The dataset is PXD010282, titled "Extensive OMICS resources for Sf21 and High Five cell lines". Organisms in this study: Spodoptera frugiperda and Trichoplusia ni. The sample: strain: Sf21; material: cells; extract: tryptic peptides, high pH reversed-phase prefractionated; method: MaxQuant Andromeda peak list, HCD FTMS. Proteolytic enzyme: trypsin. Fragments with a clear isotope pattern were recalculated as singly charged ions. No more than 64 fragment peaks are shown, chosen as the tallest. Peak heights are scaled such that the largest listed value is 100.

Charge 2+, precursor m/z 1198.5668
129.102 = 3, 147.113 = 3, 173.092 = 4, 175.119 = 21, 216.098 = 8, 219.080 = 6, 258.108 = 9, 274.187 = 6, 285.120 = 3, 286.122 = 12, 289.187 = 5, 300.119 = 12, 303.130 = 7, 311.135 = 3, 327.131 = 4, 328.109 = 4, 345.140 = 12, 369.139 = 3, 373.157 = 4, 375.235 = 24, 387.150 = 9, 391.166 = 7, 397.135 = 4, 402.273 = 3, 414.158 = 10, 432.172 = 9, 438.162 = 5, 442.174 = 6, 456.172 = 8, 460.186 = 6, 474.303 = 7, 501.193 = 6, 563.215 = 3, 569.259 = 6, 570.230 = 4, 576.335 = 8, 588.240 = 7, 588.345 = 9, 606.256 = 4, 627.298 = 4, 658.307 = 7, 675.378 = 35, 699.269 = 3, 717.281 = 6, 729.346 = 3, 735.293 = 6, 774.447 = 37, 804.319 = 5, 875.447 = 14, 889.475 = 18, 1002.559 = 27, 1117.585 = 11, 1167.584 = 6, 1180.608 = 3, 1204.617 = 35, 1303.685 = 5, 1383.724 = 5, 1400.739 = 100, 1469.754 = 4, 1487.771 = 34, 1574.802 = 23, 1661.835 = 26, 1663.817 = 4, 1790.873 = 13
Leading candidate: ATMSSQESSSPVSDLDVSNVTVR (almost certain)
Calculated monoisotopic mass: 2395.1173 Da
Intensity explained: 79%
Backbone bonds with an ion: 19 of 22
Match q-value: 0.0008
Source protein: Condensin complex subunit 3 isoform X1 (LOC118274883, A0A9R0DT66)
Location: 1127-1149
Protein's organism: Spodoptera frugiperda
Fragment annotation:
y_13	1400.739
y_7	774.447
y_6	675.378
y_11	1204.617
y_14	1487.771
y_9	1002.559
y_16	1661.835
y_3	375.235
y_15	1574.802
y_1	175.119
y_8	889.475
y_17	1790.873
b_3-H2O	286.122
int(SQE)	345.140
y_10	1117.585
y_5	588.345
int(SSQE)	432.172
int(QE)	258.108
int(SQ)	216.098
y_4	474.303
b_4	391.166
b_6-H2O	588.240
int(SSQ)	303.130
b_5-H2O	460.186
y_2	274.187
b_7	735.293
int(MS)	219.080
b_7-H2O	717.281
y_12	1303.685
b_8-H2O	804.319
y_13-NH3	1383.724
b_2	173.092
y_14-H2O	1469.754
b_6	606.256
int(SQE-H2O)	327.131
int(PVSDLD)	627.298
b_4-H2O	373.157
int(SSQ-H2O)	285.120